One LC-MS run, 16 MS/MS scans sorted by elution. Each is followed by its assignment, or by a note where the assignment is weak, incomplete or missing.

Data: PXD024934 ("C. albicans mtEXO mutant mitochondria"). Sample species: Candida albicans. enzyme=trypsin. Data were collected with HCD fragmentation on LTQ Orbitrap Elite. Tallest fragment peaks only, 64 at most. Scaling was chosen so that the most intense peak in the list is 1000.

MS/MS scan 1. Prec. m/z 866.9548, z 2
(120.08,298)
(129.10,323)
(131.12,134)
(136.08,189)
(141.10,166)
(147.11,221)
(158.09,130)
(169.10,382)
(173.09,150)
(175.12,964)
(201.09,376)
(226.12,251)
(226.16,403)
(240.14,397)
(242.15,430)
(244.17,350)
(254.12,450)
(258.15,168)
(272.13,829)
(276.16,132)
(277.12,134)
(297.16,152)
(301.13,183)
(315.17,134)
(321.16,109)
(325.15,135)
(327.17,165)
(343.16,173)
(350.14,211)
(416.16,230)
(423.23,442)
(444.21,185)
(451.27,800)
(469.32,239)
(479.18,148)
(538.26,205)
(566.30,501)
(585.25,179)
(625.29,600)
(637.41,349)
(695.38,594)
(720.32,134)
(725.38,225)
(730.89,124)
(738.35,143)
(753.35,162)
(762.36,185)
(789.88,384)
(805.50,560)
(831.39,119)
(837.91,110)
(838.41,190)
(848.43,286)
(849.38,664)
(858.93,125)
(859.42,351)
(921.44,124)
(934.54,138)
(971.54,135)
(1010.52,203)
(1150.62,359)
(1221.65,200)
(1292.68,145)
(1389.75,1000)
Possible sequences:
1. EAAAPAASEEPAPAPKPK via the M+1 peak, 99%
Mods: none | Monoisotopic mass: 1730.8839 Da | Protein: Translation elongation factor EF1B gamma (CAM1, A0A1D8PKC3) | Precursor neutral mass: 1731.895 Da (M+1 peak)
Ion assignments:
ion	m/z
y1	147.11
y2	244.17
y4	469.32
y6	637.41
y8	805.50
y9	934.54
y11	1150.62
y12	1221.65
y14	1389.75
y14^2	695.38
y15^2	730.89
b2	201.09
b3	272.13
b4	343.16
y1-H2O	129.10
y2-H2O	226.16
b3-H2O	254.12
b4-H2O	325.15
a2	173.09
a4	315.17
int. AAP	240.14
int. PAAS	327.17
int. PAASEE	585.25

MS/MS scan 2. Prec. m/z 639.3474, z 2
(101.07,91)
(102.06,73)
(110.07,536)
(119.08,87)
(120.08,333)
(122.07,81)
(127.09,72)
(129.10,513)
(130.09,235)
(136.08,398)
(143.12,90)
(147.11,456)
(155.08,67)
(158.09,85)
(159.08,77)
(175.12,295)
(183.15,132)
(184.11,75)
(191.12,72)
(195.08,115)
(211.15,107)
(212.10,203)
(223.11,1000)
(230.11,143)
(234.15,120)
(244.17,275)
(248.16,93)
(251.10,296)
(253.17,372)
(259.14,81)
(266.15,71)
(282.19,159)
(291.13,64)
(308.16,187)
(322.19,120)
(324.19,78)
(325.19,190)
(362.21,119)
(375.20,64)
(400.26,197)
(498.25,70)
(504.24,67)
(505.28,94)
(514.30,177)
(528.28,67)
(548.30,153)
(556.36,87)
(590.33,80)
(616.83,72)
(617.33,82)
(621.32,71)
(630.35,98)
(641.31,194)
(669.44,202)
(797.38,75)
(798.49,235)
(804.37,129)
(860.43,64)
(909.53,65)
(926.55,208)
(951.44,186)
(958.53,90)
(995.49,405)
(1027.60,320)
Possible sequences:
1. SYTQELRPGVK, 99%
Mods: none | Monoisotopic mass: 1276.6776 Da | Mass error: +2.1 ppm | Protein: Mitochondrial outer membrane protein porin (POR1, P83781) | Precursor neutral mass: 1276.680 Da
Ion assignments:
ion	m/z
y1	147.11
y4	400.26
y5	556.36
y6	669.44
y7	798.49
y8	926.55
y9	1027.60
y9^2	514.30
b2	251.10
y1-H2O	129.10
y1-NH3	130.09
y8-NH3	909.53
b7-H2O	860.43
a2	223.11
prec-H2O^2	630.35
imm Q	101.07
imm E	102.06
imm Y	136.08

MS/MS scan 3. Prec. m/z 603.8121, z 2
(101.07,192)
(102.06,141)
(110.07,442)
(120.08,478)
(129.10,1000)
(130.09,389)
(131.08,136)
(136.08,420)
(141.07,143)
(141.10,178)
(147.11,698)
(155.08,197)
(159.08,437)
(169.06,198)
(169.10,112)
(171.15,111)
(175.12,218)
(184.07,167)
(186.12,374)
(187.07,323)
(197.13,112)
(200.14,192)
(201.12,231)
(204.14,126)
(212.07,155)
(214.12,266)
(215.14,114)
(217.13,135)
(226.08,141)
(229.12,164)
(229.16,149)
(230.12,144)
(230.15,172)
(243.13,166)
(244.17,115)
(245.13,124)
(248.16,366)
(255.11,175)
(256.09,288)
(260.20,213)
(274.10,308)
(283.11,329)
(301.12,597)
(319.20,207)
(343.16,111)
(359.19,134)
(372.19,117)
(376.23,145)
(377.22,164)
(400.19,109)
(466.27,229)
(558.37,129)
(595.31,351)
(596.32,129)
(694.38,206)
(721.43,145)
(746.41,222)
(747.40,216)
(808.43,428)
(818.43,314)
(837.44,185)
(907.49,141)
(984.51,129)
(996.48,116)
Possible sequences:
1. ASDLAEEIQTK via the M+2 peak, 99%
Mods: none | Monoisotopic mass: 1203.5983 Da | Protein: Dynein light chain (CAALFM_C201440CA, A0A1D8PGE0) | Precursor neutral mass: 1205.610 Da (M+2 peak)
Ion assignments:
ion	m/z
y1	147.11
y2	248.16
y6	747.40
y7	818.43
b2	159.08
b3	274.10
y1-H2O	129.10
y1-NH3	130.09
y2-H2O	230.15
y3-NH3	359.19
b2-H2O	141.07
b3-H2O	256.09
a2	131.08
imm Q	101.07
imm E	102.06

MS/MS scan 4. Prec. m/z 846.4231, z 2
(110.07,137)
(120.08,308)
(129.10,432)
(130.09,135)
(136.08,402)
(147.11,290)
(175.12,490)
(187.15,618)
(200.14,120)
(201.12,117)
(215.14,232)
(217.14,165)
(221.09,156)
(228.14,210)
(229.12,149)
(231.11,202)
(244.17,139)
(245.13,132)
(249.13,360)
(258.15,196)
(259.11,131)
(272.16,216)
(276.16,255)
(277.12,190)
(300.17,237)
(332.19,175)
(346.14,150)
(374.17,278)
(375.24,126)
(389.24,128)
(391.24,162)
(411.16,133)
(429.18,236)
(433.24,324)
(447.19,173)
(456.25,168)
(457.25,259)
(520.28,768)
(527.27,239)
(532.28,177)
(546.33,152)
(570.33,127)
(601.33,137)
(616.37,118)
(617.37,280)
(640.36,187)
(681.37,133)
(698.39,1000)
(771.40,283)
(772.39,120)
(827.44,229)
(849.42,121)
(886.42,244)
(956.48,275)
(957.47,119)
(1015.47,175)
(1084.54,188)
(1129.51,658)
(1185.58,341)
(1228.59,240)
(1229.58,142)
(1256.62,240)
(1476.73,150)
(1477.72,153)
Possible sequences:
1. TIGYATQEEPPESIR via the M+1 peak, 99%
Mods: none | Monoisotopic mass: 1689.8210 Da | Protein: General negative regulator of transcription subunit 1 (CDC39, A0A1D8PQD2) | Precursor neutral mass: 1690.832 Da (M+1 peak)
Ion assignments:
ion	m/z
y1	175.12
y3	375.24
y6	698.39
y7	827.44
y8	956.48
y9	1084.54
y10	1185.58
y11	1256.62
b2	215.14
b3	272.16
y6-NH3	681.37
a2	187.15
a3	244.17
imm Y	136.08

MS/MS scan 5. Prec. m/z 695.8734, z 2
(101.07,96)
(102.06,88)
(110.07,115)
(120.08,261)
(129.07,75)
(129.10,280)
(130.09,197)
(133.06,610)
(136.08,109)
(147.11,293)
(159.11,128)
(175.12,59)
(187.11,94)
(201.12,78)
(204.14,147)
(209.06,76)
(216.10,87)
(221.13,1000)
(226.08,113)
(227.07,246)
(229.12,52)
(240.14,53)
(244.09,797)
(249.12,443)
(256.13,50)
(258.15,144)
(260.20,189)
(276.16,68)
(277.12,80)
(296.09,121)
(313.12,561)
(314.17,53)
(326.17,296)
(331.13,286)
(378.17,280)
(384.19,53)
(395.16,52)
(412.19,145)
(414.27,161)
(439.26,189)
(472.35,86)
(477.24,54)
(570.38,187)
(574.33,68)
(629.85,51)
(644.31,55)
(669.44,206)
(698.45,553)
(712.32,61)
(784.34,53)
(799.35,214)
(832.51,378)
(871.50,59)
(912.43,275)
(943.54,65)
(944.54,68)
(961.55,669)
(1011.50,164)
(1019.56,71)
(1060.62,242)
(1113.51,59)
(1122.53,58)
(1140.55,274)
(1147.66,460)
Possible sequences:
1. DQSVEYVRPLGK, 99%
Mods: none | Monoisotopic mass: 1389.7252 Da | Mass error: +5.0 ppm | Precursor neutral mass: 1389.732 Da
Ion assignments:
ion	m/z
y1	147.11
y2	204.14
y4	414.27
y5	570.38
y6	669.44
y7	832.51
y8	961.55
y9	1060.62
y10	1147.66
y10^2	574.33
b2	244.09
b3	331.13
y1-H2O	129.10
y1-NH3	130.09
y2-NH3	187.11
y8-H2O	943.54
y11-NH3^2	629.85
b2-H2O	226.08
b2-NH3	227.07
b3-H2O	313.12
b4-H2O	412.19
a2	216.10
int. VE-CO	201.12
int. VE	229.12
imm Q	101.07
imm E	102.06
imm Y	136.08
y8-H2O isotope	944.54

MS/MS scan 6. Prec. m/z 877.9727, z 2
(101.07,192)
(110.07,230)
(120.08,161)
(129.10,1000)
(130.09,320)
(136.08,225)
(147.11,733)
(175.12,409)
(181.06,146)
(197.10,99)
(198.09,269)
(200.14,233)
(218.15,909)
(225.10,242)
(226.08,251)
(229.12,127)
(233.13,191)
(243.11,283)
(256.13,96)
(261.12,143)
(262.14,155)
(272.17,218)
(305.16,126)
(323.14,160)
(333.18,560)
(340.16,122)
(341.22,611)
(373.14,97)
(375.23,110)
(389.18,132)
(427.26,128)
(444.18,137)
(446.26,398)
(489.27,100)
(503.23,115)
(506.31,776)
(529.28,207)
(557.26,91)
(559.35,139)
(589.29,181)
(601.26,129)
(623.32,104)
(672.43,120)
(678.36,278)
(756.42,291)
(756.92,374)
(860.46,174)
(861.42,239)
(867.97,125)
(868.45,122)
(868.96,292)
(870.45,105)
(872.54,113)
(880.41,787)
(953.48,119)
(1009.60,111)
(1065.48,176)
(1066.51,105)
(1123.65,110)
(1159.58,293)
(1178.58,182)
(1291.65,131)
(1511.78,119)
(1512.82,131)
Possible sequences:
1. QNPYQNHTVLIIDAK via the M+1 peak, 95%
Mods: none | Monoisotopic mass: 1752.9159 Da | Protein: Acyl-CoA dehydrogenase (CAALFM_CR08920WA, A0A1D8PTU4) | Precursor neutral mass: 1753.931 Da (M+1 peak)
Ion assignments:
ion	m/z
y1	147.11
y2	218.15
y3	333.18
y4	446.26
y5	559.35
y6	672.43
y8	872.54
y9	1009.60
y10	1123.65
y13^2	756.42
b2	243.11
b3	340.16
b4	503.23
y1-H2O	129.10
y1-NH3	130.09
y2-H2O	200.14
b2-H2O	225.10
b2-NH3	226.08
b3-NH3	323.14
b9-NH3	1065.48
b10-NH3	1178.58
b10-H2O^2	589.29
b11-NH3	1291.65
a1	101.07
prec-H2O^2	868.45
prec-NH3^2	868.96
int. ID	229.12
int. PY-CO	233.13
int. PY	261.12
int. PYQ	389.18
imm H	110.07
imm Y	136.08
y13^2 isotope	756.92

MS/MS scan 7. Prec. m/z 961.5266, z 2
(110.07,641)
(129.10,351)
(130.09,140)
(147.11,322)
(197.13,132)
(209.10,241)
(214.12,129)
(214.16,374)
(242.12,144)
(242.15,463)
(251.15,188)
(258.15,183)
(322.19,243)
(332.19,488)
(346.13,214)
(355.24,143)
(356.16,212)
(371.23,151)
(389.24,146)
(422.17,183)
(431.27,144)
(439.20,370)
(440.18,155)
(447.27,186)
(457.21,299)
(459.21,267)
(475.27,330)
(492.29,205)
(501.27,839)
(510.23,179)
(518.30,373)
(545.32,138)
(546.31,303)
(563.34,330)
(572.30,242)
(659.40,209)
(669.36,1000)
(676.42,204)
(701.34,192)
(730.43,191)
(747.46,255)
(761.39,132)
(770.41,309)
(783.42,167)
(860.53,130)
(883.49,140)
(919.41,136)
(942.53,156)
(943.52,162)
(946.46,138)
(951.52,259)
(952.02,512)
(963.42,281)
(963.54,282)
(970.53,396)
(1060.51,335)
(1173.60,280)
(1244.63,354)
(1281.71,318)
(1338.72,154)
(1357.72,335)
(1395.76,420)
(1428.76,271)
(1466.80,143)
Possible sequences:
1. QILHALAINANNESVGQK via the M+2 peak, 99%
Mods: none | Monoisotopic mass: 1919.0225 Da | Protein: non-specific serine/threonine protein kinase (YPK1, Q59QB9) | Precursor neutral mass: 1921.039 Da (M+2 peak)
Ion assignments:
ion	m/z
y1	147.11
y3	332.19
y4	431.27
y5	518.30
y7	761.39
y9	946.46
y10	1060.51
y11	1173.60
y12	1244.63
y13	1357.72
y14	1428.76
y15^2	783.42
b2	242.15
b3	355.24
b4	492.29
b5	563.34
b6	676.42
b7	747.46
b8	860.53
y1-H2O	129.10
y1-NH3	130.09
y2-NH3	258.15
y5-NH3	501.27
b4-NH3	475.27
b5-H2O	545.32
b5-NH3	546.31
b6-NH3	659.40
b7-NH3	730.43
a2	214.16
prec-H2O^2	951.52
prec-NH3^2	952.02
int. HA	209.10
int. LH	251.15
int. LHA	322.19
imm H	110.07

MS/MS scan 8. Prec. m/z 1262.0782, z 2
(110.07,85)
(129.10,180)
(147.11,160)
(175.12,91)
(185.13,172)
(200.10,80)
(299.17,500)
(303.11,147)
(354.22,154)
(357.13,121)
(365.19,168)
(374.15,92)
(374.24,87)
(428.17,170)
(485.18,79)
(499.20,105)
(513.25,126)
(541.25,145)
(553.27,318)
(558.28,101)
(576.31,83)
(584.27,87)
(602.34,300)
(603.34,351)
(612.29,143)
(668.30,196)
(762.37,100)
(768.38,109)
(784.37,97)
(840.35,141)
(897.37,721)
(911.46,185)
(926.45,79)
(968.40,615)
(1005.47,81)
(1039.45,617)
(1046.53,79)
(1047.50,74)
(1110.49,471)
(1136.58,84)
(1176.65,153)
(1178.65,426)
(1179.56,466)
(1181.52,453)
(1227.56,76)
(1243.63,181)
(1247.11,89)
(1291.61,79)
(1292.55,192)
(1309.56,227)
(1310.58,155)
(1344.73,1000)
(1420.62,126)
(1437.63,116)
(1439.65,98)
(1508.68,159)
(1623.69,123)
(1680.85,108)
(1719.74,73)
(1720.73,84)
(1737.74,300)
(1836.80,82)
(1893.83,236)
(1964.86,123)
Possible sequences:
1. LANMGAAGVNDAQQAAAAGGDDSTSMK via the M+1 peak, 99%
Mods: none | Monoisotopic mass: 2521.1173 Da | Protein: Acetyl-CoA carboxylase (ACC1, A0A1D8PRR7) | Precursor neutral mass: 2522.142 Da (M+1 peak)
Ion assignments:
ion	m/z
y1	147.11
y3	365.19
y5	553.27
y6	668.30
y8	840.35
y9	897.37
y10	968.40
y11	1039.45
y12	1110.49
y13	1181.52
y14	1309.56
y15	1437.63
y16	1508.68
y17	1623.69
y18	1737.74
y19	1836.80
y20	1893.83
y21	1964.86
b2	185.13
b3	299.17
b6	558.28
y1-H2O	129.10
y14-NH3	1292.55
y15-NH3	1420.62
y18-H2O	1719.74
y18-NH3	1720.73
b6-NH3	541.25
b7-NH3	612.29
b9-NH3	768.38
int. AQ	200.10
int. NMG	303.11
int. ANMG	374.15

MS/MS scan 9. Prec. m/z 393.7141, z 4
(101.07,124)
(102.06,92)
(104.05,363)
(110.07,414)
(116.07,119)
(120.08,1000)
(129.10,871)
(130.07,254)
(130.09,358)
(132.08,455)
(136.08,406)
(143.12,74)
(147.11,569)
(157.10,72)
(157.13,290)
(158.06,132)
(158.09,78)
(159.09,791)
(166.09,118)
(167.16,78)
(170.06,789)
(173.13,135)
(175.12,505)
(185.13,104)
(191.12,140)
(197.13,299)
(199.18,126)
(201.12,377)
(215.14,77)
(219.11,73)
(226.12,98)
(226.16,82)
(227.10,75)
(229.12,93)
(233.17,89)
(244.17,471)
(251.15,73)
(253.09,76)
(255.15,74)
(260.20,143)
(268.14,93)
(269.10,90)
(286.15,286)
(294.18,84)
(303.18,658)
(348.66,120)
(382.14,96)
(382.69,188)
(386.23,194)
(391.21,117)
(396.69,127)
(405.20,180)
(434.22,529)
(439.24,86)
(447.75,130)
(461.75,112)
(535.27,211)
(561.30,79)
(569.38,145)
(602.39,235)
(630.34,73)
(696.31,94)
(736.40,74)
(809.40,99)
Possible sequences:
1. WKEHDLLLTMQR via the M+2 peak, 99%
Mods: none | Monoisotopic mass: 1568.8133 Da | Protein: Large ribosomal subunit protein mL38 (CAALFM_C203560CA, Q5AHD3) | Precursor neutral mass: 1570.827 Da (M+2 peak)
Ion assignments:
ion	m/z
y1	175.12
y2	303.18
y3	434.22
y4	535.27
b2^2	158.09
b5	696.31
b5^2	348.66
b6	809.40
b6^2	405.20
b7^2	461.75
y2-NH3	286.15
y5-H2O	630.34
b6-NH3^2	396.69
int. EHD	382.14
imm Q	101.07
imm E	102.06
imm M	104.05
imm H	110.07
imm W	159.09

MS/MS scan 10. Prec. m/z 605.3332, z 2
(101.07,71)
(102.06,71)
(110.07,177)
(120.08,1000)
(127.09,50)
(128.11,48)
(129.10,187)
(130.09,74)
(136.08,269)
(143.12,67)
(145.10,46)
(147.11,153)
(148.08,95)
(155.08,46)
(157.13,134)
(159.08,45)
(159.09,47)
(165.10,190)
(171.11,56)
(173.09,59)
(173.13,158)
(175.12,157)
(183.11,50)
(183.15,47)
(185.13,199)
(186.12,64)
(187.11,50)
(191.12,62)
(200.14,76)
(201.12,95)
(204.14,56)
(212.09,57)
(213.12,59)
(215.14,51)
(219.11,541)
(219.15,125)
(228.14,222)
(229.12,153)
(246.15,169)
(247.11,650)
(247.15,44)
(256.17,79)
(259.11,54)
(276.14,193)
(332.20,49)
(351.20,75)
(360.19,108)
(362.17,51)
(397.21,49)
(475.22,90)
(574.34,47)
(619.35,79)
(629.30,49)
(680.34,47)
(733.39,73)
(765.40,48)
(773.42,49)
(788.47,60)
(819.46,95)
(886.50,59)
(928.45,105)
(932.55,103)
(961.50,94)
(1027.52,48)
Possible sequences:
1. FVDLTVEAGTR via the M+2 peak, 25%
Precursor neutral mass: 1208.652 Da (M+2 peak)
Ion assignments:
ion	m/z
y1	175.12
y7	733.39
y9	961.50
b2	247.15
b3	362.17
a2	219.15
imm E	102.06
imm F	120.08

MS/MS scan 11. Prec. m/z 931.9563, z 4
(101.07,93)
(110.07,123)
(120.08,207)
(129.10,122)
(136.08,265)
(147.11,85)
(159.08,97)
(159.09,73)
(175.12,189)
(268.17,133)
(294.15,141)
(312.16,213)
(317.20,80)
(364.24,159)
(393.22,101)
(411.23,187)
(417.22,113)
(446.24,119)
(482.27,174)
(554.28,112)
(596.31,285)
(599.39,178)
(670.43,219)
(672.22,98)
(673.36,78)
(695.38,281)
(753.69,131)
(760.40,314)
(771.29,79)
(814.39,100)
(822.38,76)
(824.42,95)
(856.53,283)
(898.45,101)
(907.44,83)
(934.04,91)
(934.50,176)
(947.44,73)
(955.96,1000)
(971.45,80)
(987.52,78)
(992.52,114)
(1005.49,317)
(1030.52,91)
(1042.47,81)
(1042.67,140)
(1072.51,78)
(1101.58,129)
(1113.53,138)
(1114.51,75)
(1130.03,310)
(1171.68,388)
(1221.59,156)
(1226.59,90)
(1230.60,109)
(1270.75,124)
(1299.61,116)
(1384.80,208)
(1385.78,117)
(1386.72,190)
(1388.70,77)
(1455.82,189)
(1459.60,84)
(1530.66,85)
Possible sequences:
1. GRLDSYENHQRPELVSFDDISYNNLSQVEAAR via the M+2 peak, 85%
Mods: none | Monoisotopic mass: 3721.7721 Da | Protein: Uncharacterized protein (CAALFM_CR01300WA, A0A1D8PRX9) | Precursor neutral mass: 3723.796 Da (M+2 peak)
Ion assignments:
ion	m/z
y1	175.12
y3	317.20
y4	446.24
y6	673.36
y7	760.40
y9	987.52
y10	1101.58
b18^2	1072.51
b19^2	1130.03
b19^3	753.69
y17-H2O^2	955.96
y18-H2O^2	1005.49
b21-NH3^2	1221.59
imm Q	101.07
imm H	110.07
imm F	120.08
imm Y	136.08

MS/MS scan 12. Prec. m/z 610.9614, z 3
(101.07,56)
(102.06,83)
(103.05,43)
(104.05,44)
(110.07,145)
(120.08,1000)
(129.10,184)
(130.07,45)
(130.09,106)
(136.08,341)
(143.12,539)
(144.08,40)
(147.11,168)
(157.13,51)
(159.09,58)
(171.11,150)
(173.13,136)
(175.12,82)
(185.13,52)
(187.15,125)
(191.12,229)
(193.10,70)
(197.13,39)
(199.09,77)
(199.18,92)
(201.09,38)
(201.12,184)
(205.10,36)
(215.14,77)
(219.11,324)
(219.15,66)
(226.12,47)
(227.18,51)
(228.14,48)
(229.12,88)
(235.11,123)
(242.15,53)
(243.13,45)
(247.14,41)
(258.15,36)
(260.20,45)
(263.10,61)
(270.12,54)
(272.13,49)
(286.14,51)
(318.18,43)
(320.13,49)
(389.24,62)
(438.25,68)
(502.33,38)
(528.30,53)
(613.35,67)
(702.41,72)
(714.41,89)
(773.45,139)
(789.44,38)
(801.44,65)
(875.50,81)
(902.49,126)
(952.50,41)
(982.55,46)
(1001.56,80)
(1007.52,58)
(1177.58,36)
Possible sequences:
1. GIDFGYNDFSSVHMLK via the M+1 peak, 95%
Mods: none | Monoisotopic mass: 1828.8454 Da | Protein: Mhp1p (MHP1, A0A1D8PT36) | Precursor neutral mass: 1829.862 Da (M+1 peak)
Ion assignments:
ion	m/z
y1	147.11
y2	260.20
y4	528.30
y7	801.44
y10	1177.58
b2	171.11
b3	286.14
y1-H2O	129.10
y1-NH3	130.09
a2	143.12
a3	258.15
int. ID-CO	201.12
int. FG	205.10
int. ID	229.12
int. FS	235.11
int. DF	263.10
int. DFG	320.13
imm M	104.05
imm H	110.07
imm F	120.08
imm Y	136.08

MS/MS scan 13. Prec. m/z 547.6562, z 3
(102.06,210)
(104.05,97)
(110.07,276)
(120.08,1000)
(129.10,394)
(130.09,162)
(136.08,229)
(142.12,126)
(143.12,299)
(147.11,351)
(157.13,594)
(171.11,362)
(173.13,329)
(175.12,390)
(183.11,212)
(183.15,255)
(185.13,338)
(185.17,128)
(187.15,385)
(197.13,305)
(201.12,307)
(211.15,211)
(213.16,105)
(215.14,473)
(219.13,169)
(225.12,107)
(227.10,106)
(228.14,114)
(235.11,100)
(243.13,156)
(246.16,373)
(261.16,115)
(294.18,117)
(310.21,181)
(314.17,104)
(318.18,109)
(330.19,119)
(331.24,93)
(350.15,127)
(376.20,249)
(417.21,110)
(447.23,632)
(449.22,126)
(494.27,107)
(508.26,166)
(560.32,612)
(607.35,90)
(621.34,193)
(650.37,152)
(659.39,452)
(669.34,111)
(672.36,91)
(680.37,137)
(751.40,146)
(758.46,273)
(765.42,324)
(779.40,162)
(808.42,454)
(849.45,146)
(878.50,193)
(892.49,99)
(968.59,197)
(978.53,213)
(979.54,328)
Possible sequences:
1. ALESSIAPIVVLASNR via the M+1 peak, 99%
Mods: none | Monoisotopic mass: 1638.9305 Da | Protein: RuvB-like helicase 1 (RVB1, Q5A0W7) | Precursor neutral mass: 1639.947 Da (M+1 peak)
Ion assignments:
ion	m/z
y1	175.12
y3	376.20
y4	447.23
y5	560.32
y6	659.39
y7	758.46
y9	968.59
b2	185.13
b3	314.17
b7	672.36
b8-H2O	751.40
a2	157.13
int. PIV	310.21
imm E	102.06

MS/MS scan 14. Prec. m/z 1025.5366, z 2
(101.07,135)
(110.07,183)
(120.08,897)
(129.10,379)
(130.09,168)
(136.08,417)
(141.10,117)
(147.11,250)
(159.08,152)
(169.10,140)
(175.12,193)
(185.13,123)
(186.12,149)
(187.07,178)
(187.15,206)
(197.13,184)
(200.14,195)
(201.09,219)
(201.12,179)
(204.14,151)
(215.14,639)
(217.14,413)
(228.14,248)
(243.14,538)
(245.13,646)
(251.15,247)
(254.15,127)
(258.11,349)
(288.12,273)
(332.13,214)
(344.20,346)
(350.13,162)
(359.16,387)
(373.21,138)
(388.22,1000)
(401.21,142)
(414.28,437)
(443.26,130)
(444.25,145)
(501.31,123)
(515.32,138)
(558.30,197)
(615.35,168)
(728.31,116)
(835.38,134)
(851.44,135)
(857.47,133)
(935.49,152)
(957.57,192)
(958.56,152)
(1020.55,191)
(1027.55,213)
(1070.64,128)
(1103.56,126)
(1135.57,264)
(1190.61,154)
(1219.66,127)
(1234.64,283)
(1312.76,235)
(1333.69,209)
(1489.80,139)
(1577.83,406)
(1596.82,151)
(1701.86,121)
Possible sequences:
1. LTGEAPFVVDYEINLPSGK via the M+1 peak, 99%
Mods: none | Monoisotopic mass: 2048.0466 Da | Protein: Pom152p (POM152, A0A1D8PG44) | Precursor neutral mass: 2049.059 Da (M+1 peak)
Ion assignments:
ion	m/z
y1	147.11
y2	204.14
y4	388.22
y5	501.31
y6	615.35
y9	1020.55
y10	1135.57
y11	1234.64
y14	1577.83
b2	215.14
b4	401.21
y1-H2O	129.10
y1-NH3	130.09
y2-H2O	186.12
b2-H2O	197.13
b3-H2O	254.15
a2	187.15
a4	373.21
int. GEA	258.11
int. TGE	288.12
int. PFV	344.20
int. TGEA	359.16
int. PFVVD	558.30
imm F	120.08
imm Y	136.08

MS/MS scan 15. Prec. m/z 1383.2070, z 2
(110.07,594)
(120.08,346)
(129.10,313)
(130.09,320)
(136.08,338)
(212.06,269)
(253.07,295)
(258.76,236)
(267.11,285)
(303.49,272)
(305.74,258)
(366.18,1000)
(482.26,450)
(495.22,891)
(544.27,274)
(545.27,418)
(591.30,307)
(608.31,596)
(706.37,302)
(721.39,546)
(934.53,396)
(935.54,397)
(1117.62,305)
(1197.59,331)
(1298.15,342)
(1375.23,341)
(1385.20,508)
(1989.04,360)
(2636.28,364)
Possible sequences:
1. EVHELLTNFNLQDEFPLLEATYK via the M+2 peak, 90%
Mods: none | Monoisotopic mass: 2762.3803 Da | Protein: Glycerol-3-phosphate dehydrogenase [NAD(+)] 2 (GPD2, Q59W33) | Precursor neutral mass: 2764.399 Da (M+2 peak)
Ion assignments:
ion	m/z
y4	482.26
y8	934.53
b3	366.18
b4	495.22
b5	608.31
b6	721.39
b10	1197.59
y1-H2O	129.10
y1-NH3	130.09
y6-H2O	706.37
imm H	110.07
imm F	120.08
imm Y	136.08
y8 isotope	935.54

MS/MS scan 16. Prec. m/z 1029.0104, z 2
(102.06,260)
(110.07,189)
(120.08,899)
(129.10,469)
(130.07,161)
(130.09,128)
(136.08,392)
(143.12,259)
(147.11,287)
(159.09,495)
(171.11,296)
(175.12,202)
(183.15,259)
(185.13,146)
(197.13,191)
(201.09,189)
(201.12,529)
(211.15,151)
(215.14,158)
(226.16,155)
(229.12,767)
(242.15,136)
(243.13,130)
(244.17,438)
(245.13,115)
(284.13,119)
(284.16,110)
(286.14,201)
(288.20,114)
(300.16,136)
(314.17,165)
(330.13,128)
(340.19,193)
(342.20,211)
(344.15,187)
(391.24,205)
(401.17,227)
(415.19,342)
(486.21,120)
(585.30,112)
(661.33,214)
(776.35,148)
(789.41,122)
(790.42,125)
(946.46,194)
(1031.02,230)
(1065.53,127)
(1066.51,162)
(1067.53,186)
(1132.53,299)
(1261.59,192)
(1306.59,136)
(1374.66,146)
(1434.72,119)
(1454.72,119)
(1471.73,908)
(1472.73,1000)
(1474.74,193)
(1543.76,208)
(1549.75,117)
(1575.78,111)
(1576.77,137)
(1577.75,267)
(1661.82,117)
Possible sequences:
1. AVDDLAPLEWAVDEVSNGR via the M+1 peak, 99%
Mods: none | Monoisotopic mass: 2054.9909 Da | Protein: Uncharacterized protein (CAALFM_C205980CA, A0A1D8PHJ4) | Precursor neutral mass: 2056.006 Da (M+1 peak)
Ion assignments:
ion	m/z
y1	175.12
y6	661.33
y7	776.35
y9	946.46
y10	1132.53
y11	1261.59
y12	1374.66
y13	1471.73
b2	171.11
b3	286.14
b4	401.17
b6	585.30
y13-NH3	1454.72
a2	143.12
int. DLA	300.16
int. VDD	330.13
int. PLE	340.19
int. DDLA	415.19
imm E	102.06
imm W	159.09
y13 isotope	1472.73